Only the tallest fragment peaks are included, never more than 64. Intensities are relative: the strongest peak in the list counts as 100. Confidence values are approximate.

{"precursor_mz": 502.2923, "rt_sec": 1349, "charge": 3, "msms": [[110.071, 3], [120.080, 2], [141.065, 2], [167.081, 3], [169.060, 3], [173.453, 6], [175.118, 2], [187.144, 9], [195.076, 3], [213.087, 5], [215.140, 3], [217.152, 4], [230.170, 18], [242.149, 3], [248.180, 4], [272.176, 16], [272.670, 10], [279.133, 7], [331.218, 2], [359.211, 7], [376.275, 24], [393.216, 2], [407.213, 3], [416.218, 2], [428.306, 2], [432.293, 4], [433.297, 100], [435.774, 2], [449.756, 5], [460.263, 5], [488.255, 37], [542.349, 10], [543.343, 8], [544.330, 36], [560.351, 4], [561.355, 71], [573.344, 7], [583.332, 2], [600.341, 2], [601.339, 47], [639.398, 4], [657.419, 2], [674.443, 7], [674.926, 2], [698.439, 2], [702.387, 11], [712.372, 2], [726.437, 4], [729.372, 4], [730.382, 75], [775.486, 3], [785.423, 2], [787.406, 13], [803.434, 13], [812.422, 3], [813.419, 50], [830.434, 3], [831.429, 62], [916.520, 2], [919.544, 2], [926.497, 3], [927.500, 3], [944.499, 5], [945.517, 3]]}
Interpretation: (tmt)-EELETLQGK(tmt)
Probability: 99%
Formula: C60[13C]8H115N13[15N]2O22 | Calculated monoisotopic mass: 1503.8550 Da | Error: +0.0 ppm | Explained intensity: 81% | Bond coverage: 8 of 8 | Observed mass: 1503.855 Da
Marked peaks:
ion	m/z
TL-CO internal	187.144
TL internal	215.140
y(2)++	217.152
intact tag	230.170
LQ internal	242.149
y(3)-NH3++	272.670
a(1)	331.218
b(1)	359.211
y(1)	376.275
y(2)	433.297
a(2)	460.263
b(2)	488.255
y(3)-H2O	543.343
y(3)-NH3	544.330
y(3)	561.355
a(3)	573.344
b(3)-H2O	583.332
b(3)	601.339
y(4)-NH3	657.419
y(4)	674.443
a(4)	702.387
b(4)-H2O	712.372
b(4)	730.382
y(5)	775.486
a(5)	803.434
b(5)-H2O	813.419
b(5)	831.429
b(6)-H2O	926.497
b(6)-H2O 13C	927.500

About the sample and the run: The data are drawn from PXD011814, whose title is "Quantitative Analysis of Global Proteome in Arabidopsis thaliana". Derived from Arabidopsis thaliana. The sample: material: seedling. Digestion was done with trypsin. Fragmentation was carried out by HCD, with Q Exactive as the instrument.